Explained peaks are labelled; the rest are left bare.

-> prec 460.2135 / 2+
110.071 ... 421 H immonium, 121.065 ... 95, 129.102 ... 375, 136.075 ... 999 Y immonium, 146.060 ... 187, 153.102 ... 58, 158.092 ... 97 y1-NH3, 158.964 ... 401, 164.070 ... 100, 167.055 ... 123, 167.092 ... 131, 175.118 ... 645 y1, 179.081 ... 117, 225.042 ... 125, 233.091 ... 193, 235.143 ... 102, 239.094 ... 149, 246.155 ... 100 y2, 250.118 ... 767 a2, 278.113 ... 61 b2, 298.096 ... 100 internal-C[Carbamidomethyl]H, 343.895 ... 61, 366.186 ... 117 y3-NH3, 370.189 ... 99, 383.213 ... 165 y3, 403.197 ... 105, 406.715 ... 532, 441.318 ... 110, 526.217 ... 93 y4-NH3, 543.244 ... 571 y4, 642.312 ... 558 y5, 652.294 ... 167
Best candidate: NYVC[Carbamidomethyl]HAR, secure
PTMs: carbamidomethylation on C4
Molecular formula: C38H58N14O11S
Explained intensity: 59%
Cleavages seen: 5 of 6
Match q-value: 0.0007

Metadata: The biological material was derived from Rattus norvegicus. Sample conditions: method: nanoLC-MS/MS, data-dependent acquisition, label-free. Proteolytic enzyme: trypsin.